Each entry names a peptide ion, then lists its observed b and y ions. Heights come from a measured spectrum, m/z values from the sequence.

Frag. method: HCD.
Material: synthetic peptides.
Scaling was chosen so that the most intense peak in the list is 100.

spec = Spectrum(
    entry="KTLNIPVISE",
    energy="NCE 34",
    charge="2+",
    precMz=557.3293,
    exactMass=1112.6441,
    peak_list=[(148.060,91,"y1"),(230.150,2,"b2"),(235.092,100,"y2"),(334.211,9,"b6 2+"),(343.234,2,"b3"),(348.177,8,"y3"),(383.745,1,"b7 2+"),(457.277,4,"b4"),(483.803,1,"b9 2+"),(544.298,11,"y5"),(570.361,34,"b5"),(657.382,2,"y6"),(667.414,3,"b6"),(766.482,41,"b7"),(879.566,20,"b8"),(966.598,3,"b9")]
)

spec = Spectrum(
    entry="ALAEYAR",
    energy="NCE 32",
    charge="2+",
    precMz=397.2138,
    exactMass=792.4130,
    peak_list=[(175.119,14,"y1"),(185.128,21,"b2"),(246.156,3,"y2"),(256.166,2,"b3"),(409.219,25,"y3"),(538.262,23,"y4"),(609.299,100,"y5"),(722.383,4,"y6")]
)

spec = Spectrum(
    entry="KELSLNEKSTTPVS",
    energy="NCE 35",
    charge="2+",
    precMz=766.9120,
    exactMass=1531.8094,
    peak_list=[(106.050,1,"y1"),(205.118,13,"y2"),(258.145,19,"b2"),(302.171,100,"y3"),(371.229,26,"b3"),(403.219,10,"y4"),(458.261,10,"b4"),(515.282,2,"b9 2+"),(571.345,14,"b5"),(616.330,4,"b11 2+"),(638.343,2,"y12 2+"),(664.856,3,"b12 2+"),(685.388,7,"b6"),(714.391,5,"b13 2+"),(719.393,5,"y7"),(814.430,13,"b7"),(848.436,2,"y8"),(942.525,8,"b8"),(962.479,4,"y9"),(1029.557,3,"b9"),(1075.563,2,"y10"),(1130.605,3,"b10"),(1162.595,3,"y11"),(1231.653,12,"b11"),(1275.679,2,"y12")]
)

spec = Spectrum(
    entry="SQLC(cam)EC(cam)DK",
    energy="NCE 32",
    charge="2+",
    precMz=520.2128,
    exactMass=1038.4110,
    peak_list=[(147.113,21,"y1"),(216.098,94,"b2"),(262.140,9,"y2"),(329.182,13,"b3"),(422.170,28,"y3"),(551.213,30,"y4"),(711.244,79,"y5"),(824.328,100,"y6")]
)

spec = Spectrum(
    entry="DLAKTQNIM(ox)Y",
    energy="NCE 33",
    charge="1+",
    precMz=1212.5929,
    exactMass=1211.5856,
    peak_list=[(229.118,63,"b2"),(300.155,56,"b3"),(329.117,57,"y2"),(428.250,43,"b4"),(442.201,25,"y3"),(529.298,100,"b5"),(556.244,12,"y4"),(657.357,95,"b6"),(684.302,13,"y5"),(771.400,72,"b7"),(785.350,11,"y6"),(884.484,85,"b8"),(913.445,25,"y7"),(984.482,15,"y8"),(1031.519,11,"b9"),(1097.566,18,"y9")]
)